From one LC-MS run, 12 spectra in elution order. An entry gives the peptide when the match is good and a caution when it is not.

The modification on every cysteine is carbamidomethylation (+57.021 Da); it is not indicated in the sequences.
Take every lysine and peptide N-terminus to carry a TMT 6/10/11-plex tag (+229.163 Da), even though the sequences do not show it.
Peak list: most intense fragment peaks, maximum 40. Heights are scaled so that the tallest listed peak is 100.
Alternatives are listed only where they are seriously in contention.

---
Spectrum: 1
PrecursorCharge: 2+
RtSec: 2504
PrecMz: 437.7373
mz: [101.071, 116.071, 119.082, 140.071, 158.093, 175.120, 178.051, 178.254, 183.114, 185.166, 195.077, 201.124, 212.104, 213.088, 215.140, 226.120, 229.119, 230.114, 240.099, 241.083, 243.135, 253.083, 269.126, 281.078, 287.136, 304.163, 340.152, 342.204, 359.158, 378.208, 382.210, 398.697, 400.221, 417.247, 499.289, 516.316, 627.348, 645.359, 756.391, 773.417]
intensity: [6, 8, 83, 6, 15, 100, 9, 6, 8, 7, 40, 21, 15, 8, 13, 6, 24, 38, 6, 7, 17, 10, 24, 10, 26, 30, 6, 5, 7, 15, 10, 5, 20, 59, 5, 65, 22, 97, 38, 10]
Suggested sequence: none found

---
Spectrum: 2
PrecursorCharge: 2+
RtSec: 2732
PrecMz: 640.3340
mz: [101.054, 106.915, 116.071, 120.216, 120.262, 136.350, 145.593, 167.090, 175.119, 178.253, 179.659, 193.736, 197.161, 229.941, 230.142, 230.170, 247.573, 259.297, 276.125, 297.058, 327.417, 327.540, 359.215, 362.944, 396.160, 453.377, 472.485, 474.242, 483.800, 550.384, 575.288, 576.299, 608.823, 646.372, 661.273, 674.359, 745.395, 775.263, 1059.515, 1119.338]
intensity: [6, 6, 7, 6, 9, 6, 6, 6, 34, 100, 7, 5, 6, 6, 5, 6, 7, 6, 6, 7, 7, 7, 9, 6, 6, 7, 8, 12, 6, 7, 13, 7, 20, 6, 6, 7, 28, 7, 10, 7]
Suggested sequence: EDTVAVM(ox)NR (prob. 0.75)
Ions assigned: 175.119 [y1], 359.215 [b1], 474.242 [b2], 575.288 [b3], 674.359 [b4], 745.395 [b5], 230.170 [whole tag]

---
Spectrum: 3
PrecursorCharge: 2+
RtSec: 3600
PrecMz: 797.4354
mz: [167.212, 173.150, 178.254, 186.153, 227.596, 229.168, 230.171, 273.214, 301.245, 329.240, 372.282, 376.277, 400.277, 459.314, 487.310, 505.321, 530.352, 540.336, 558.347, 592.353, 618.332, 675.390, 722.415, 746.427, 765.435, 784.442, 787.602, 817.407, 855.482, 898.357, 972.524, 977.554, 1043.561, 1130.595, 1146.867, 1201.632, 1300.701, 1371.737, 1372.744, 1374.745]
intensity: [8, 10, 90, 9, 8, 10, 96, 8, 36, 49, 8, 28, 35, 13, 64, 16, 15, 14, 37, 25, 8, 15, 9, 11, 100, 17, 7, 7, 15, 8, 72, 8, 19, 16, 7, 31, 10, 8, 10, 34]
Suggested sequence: unidentified

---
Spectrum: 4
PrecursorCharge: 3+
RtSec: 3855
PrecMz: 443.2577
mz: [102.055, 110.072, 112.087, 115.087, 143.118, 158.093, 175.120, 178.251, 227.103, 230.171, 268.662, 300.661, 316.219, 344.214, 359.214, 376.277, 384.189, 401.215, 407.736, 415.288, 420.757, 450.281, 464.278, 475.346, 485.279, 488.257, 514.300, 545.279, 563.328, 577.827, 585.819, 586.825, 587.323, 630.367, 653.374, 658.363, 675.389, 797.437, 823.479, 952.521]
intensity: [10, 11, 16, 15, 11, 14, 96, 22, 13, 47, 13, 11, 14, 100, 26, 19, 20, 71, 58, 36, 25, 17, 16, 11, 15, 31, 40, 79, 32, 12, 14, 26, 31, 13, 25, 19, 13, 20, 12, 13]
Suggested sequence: EEGIRLPER (prob. 0.99)
Ions assigned: 175.120 [y1], 401.215 [y3], 514.300 [y4], 420.757 [y7^2], 485.279 [y8^2], 359.214 [b1], 488.257 [b2], 545.279 [b3], 658.363 [b4], 407.736 [b5^2], 464.278 [b6^2], 158.093 [y1-NH3], 384.189 [y3-NH3], 653.374 [y5-NH3], 823.479 [y7-NH3], 952.521 [y8-NH3], 797.437 [b5-NH3], 630.367 [a4], 227.103 [int(PE)], 102.055 [Imm-E], 112.087 [Imm-R-NH3], 230.171 [whole tag]

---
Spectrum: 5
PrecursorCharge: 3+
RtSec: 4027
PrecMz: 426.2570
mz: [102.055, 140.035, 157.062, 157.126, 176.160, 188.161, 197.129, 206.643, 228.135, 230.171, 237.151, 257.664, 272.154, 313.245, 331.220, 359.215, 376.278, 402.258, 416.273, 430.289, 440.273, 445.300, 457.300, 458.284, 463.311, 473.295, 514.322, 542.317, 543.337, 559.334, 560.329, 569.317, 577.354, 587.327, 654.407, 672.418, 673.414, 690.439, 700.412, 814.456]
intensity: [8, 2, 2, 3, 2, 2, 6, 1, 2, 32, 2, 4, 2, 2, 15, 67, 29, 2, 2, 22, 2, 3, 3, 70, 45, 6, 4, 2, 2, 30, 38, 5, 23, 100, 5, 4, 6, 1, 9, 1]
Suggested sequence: EVELNSK (prob. 0.99)
Ions assigned: 376.278 [y1], 463.311 [y2], 577.354 [y3], 690.439 [y4], 359.215 [b1], 458.284 [b2], 587.327 [b3], 700.412 [b4], 814.456 [b5], 445.300 [y2-H2O], 560.329 [y3-NH3], 673.414 [y4-NH3], 440.273 [b2-H2O], 569.317 [b3-H2O], 331.220 [a1], 430.289 [a2], 559.334 [a3], 672.418 [a4], 228.135 [int(LN)], 102.055 [Imm-E], 230.171 [whole tag]

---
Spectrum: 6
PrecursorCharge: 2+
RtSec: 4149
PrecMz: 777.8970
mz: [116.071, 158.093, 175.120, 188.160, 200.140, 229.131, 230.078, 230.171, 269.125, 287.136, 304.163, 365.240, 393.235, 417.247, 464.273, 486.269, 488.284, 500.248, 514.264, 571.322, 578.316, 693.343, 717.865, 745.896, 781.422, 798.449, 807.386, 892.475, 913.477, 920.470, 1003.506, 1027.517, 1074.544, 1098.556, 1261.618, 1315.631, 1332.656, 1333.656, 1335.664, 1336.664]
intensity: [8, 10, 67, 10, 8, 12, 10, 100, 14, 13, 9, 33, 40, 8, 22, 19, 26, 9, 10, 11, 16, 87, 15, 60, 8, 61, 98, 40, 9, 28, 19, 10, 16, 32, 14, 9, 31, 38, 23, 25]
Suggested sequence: YANDNIM(ox)AIER (prob. 0.99)
Ions assigned: 175.120 [y1], 304.163 [y2], 417.247 [y3], 488.284 [y4], 393.235 [b1], 464.273 [b2], 578.316 [b3], 693.343 [b4], 807.386 [b5], 920.470 [b6], 158.093 [y1-NH3], 287.136 [y2-NH3], 571.322 [y5-CH4SO], 798.449 [y7-CH4SO], 913.477 [y8-CH4SO], 1027.517 [y9-CH4SO], 1098.556 [y10-CH4SO], 1003.506 [b7-CH4SO], 1074.544 [b8-CH4SO], 365.240 [a1], 892.475 [a6], 745.896 [precursor-CH4SO^2], 230.078 [int(ND)], 230.171 [whole tag]

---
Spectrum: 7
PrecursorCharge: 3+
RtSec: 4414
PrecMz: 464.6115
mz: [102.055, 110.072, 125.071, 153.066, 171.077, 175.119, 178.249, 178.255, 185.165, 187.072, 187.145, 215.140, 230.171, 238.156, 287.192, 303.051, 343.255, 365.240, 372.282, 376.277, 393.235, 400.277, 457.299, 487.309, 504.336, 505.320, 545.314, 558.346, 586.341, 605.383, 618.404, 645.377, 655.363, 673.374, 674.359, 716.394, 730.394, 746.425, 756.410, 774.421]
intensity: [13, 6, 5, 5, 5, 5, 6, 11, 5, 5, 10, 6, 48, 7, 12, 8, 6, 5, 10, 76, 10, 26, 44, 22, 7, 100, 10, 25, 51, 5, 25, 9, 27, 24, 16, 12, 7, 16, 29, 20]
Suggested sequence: GLGESTLEK (prob. 0.99)
Ions assigned: 376.277 [y1], 505.320 [y2], 618.404 [y3], 287.192 [b1], 400.277 [b2], 457.299 [b3], 586.341 [b4], 673.374 [b5], 774.421 [b6], 487.309 [y2-H2O], 655.363 [b5-H2O], 756.410 [b6-H2O], 372.282 [a2], 558.346 [a4], 645.377 [a5], 746.425 [a6], 187.072 [int(GE)], 187.145 [int(TL-CO)], 215.140 [int(TL)], 102.055 [Imm-E], 230.171 [whole tag]

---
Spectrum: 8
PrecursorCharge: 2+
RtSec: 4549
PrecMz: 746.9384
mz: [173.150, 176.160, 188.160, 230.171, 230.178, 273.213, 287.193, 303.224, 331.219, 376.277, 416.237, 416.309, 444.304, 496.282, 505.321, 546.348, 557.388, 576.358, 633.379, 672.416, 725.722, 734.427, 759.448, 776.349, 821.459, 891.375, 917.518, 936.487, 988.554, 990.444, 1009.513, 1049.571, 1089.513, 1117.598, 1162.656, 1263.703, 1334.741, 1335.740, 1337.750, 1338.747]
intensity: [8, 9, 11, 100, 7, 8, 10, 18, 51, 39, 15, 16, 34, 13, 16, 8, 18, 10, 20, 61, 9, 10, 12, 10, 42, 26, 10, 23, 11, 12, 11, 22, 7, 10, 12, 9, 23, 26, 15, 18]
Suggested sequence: TILDSTGAEK (prob. 0.99)
Ions assigned: 376.277 [y1], 505.321 [y2], 576.358 [y3], 633.379 [y4], 734.427 [y5], 821.459 [y6], 936.487 [y7], 1049.571 [y8], 1162.656 [y9], 331.219 [b1], 444.304 [b2], 557.388 [b3], 672.416 [b4], 759.448 [b5], 917.518 [b7], 988.554 [b8], 1117.598 [b9], 303.224 [a1], 416.309 [a2], 230.171 [whole tag]

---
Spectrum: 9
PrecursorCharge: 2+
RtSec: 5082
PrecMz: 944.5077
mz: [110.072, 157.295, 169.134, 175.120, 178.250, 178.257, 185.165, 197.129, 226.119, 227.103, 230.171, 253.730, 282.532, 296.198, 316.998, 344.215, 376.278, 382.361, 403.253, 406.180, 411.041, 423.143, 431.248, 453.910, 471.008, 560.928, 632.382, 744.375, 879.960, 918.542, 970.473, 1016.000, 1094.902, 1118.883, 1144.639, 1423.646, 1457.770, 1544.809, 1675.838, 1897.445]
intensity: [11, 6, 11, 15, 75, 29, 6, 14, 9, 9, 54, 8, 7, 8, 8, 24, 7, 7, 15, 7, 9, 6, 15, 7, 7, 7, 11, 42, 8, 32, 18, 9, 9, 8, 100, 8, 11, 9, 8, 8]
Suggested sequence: NSPTDPEPVVLATYR (prob. 0.85)
Ions assigned: 175.120 [y1], 918.542 [y8], 1144.639 [y10], 1457.770 [y13], 1544.809 [y14], 344.215 [b1], 431.248 [b2], 744.375 [b5], 970.473 [b7], 403.253 [a2], 169.134 [int(PV-CO)], 197.129 [int(PV)], 227.103 [int(PE)], 296.198 [int(PVV)], 230.171 [whole tag]

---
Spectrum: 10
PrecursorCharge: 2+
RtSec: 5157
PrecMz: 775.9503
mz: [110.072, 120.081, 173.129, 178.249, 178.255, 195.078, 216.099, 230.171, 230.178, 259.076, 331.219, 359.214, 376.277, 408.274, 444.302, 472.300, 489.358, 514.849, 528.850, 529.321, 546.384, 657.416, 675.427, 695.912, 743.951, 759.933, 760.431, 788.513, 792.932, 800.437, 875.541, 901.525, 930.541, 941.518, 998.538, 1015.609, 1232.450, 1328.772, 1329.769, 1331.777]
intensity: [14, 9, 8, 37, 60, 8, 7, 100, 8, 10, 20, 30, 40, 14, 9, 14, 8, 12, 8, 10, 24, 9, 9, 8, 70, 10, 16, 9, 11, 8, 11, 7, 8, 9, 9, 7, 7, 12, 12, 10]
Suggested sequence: ELGM(ox)SLEGIK (prob. 0.99)
Ions assigned: 376.277 [y1], 489.358 [y2], 546.384 [y3], 675.427 [y4], 788.513 [y5], 875.541 [y6], 359.214 [b1], 472.300 [b2], 529.321 [b3], 657.416 [y4-H2O], 1015.609 [y8-CH4SO], 941.518 [b7-CH4SO], 998.538 [b8-CH4SO], 331.219 [a1], 444.302 [a2], 743.951 [precursor-CH4SO^2], 230.171 [whole tag]

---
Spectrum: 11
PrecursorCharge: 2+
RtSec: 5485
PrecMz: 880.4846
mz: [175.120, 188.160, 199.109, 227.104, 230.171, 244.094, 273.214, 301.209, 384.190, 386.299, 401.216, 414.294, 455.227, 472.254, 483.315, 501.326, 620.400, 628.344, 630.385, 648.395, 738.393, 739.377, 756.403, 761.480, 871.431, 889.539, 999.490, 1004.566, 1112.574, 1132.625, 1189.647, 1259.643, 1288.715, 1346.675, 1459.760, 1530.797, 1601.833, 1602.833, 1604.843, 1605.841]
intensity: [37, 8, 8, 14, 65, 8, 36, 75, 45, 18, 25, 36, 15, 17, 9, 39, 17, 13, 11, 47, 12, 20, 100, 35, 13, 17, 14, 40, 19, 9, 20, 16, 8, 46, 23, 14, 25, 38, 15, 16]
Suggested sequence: AISFLQDQGVAPER (prob. 0.99)
Ions assigned: 175.120 [y1], 401.216 [y3], 472.254 [y4], 628.344 [y6], 756.403 [y7], 871.431 [y8], 999.490 [y9], 1112.574 [y10], 1259.643 [y11], 1346.675 [y12], 1459.760 [y13], 301.209 [b1], 414.294 [b2], 501.326 [b3], 648.395 [b4], 761.480 [b5], 889.539 [b6], 1004.566 [b7], 1132.625 [b8], 1189.647 [b9], 1288.715 [b10], 384.190 [y3-NH3], 455.227 [y4-NH3], 738.393 [y7-H2O], 739.377 [y7-NH3], 483.315 [b3-H2O], 630.385 [b4-H2O], 273.214 [a1], 386.299 [a2], 620.400 [a4], 199.109 [int(PE-CO)], 227.104 [int(PE)], 244.094 [int(QD)], 230.171 [whole tag]

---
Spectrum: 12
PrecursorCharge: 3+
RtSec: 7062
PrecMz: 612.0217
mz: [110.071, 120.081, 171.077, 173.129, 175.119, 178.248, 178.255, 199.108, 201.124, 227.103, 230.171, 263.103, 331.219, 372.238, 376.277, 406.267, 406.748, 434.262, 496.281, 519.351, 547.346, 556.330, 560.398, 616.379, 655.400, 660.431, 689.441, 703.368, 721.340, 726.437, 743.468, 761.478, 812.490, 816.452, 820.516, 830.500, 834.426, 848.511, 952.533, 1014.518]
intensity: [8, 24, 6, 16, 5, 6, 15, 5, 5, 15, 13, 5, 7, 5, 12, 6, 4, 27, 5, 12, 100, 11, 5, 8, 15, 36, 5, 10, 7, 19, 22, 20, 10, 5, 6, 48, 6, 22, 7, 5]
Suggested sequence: YFYLESIEALK (prob. 0.85)
Ions assigned: 376.277 [y1], 560.398 [y3], 689.441 [y4], 703.368 [b3], 816.452 [b4], 1014.518 [b6-H2O], 120.081 [Imm-F], 230.171 [whole tag]

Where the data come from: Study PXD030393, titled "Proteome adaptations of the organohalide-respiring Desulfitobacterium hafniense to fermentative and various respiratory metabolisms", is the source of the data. The sample is from Desulfitobacterium hafniense DCB-2. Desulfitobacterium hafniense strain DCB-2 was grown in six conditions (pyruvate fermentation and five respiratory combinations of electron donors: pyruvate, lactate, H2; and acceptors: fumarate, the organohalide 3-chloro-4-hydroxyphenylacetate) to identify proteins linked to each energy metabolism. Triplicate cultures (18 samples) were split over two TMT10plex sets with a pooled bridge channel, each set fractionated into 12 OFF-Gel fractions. Sample conditions: strain: DCB-2; material: cells; extract: OFF-Gel peptide fraction; fraction: 02. Digestion enzyme: trypsin. For these measurements the instrument was Orbitrap Fusion Lumos and fragmentation was done by HCD.